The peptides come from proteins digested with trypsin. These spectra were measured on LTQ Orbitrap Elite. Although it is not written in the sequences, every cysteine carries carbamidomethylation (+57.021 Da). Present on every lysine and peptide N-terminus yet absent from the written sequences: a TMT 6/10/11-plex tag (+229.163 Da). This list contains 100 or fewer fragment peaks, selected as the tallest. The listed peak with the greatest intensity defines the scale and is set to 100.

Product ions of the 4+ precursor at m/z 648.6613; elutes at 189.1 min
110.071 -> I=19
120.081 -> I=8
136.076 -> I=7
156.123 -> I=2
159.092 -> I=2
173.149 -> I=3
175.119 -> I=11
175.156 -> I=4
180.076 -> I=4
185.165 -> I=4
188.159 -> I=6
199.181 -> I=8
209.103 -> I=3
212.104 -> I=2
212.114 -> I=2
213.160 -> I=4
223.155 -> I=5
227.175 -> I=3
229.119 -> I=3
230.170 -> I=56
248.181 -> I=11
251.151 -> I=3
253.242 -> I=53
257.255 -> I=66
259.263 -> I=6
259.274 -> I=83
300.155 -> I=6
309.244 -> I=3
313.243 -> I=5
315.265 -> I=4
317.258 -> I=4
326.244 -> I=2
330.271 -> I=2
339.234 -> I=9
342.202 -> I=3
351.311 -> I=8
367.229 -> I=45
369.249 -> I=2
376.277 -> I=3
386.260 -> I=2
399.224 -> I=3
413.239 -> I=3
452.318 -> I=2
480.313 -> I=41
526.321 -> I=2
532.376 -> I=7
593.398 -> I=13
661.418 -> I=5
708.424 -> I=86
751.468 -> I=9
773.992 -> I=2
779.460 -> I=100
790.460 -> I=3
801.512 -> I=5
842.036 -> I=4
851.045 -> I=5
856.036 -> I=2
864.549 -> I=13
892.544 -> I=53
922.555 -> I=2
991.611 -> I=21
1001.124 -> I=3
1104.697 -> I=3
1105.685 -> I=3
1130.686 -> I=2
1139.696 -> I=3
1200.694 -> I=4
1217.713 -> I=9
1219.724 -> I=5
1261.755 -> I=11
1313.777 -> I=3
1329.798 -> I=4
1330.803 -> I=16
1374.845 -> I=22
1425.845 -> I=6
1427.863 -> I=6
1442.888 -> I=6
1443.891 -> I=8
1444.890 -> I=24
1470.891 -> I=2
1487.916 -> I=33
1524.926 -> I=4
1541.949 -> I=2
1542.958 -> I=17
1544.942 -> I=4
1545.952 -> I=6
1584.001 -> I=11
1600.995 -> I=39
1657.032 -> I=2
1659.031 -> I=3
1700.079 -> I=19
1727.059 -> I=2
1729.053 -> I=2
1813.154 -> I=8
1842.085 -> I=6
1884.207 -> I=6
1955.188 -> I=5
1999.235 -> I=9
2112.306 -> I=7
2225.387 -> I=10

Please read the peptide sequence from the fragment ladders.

The 4+ precursor ion, m/z 648.6613, has neutral mass 2590.616 Da.

We read the y series from the C-terminus, starting from water plus a proton (19.018):
y1 175.119: +156.101 = R
y2 532.376: +357.257 = K(+229.16)
y3 661.418: +129.042 = E
y4 790.460: +129.042 = E
y6 1261.755: +471.295 = a mass that would fit K(+229.16) + N
y7 1374.845: +113.090 = L/I
y8 1487.916: +113.071 = L/I
y10 1700.079: +212.163 = a mass that would fit L/I + V
y11 1813.154: +113.075 = L/I
y12 1884.207: +71.053 = A
y13 1999.235: +115.028 = D
y14 2112.306: +113.071 = L/I
y15 2225.387: +113.081 = L/I
Delta (MH+ - last y): 366.24 = H with the terminal +229.16

b ions in order from the N-terminus, measured from a proton (1.007):
b1 367.229: +366.222 = H with the terminal +229.16
b2 480.313: +113.084 = L/I
b3 593.398: +113.085 = L/I
b4 708.424: +115.026 = D
b5 779.460: +71.036 = A
b6 892.544: +113.084 = L/I
b7 991.611: +99.067 = V
b8 1104.697: +113.086 = L/I

Result: HLLDALVLLL(471.295 Da)EEKR, incomplete where a mass is shown. Any L could be I.

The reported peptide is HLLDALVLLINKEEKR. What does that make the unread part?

NK(tmt) weighs 471.301, for the gap of 471.295.
Total: 2590.614 Da calculated, 2590.616 Da from the precursor.

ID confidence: firm
Interpreted peaks:
| m/z | ion |
|---|---|
| 175.12 | y1 +R |
| 532.38 | y2 +K |
| 661.42 | y3 +E |
| 790.46 | y4 +E |
| 1261.76 | y6 +NK |
| 1374.85 | y7 +I |
| 1487.92 | y8 +L |
| 1700.08 | y10 +VL |
| 1813.15 | y11 +L |
| 1884.21 | y12 +A |
| 1999.24 | y13 +D |
| 2112.31 | y14 +L |
| 2225.39 | y15 +L |
| 367.23 | b1 +H |
| 480.31 | b2 +L |
| 593.40 | b3 +L |
| 708.42 | b4 +D |
| 779.46 | b5 +A |
| 892.54 | b6 +L |
| 991.61 | b7 +V |
| 1104.70 | b8 +L |
| 1130.69 | y5-NH3 |
| 1470.89 | y8-NH3 |
| 1584.00 | y9-NH3 |
| 842.04 | y10-NH3++ |
| 339.23 | a1 |
| 452.32 | a2 |
| 751.47 | a5 |
| 864.55 | p+++ |
| 185.17 | int(LV-CO) |
| 199.18 | int(LL-CO) |
| 213.16 | int(LV) |
| 227.18 | int(LL) |
| 229.12 | int(LD) |
| 300.16 | int(LDA) |
| 326.24 | int(LVL) |
| 342.20 | int(LLD) |
| 399.22 | int(DALV) |
| 413.24 | int(LLDA) |
| 110.07 | imm. H |
| 230.17 | tag ion |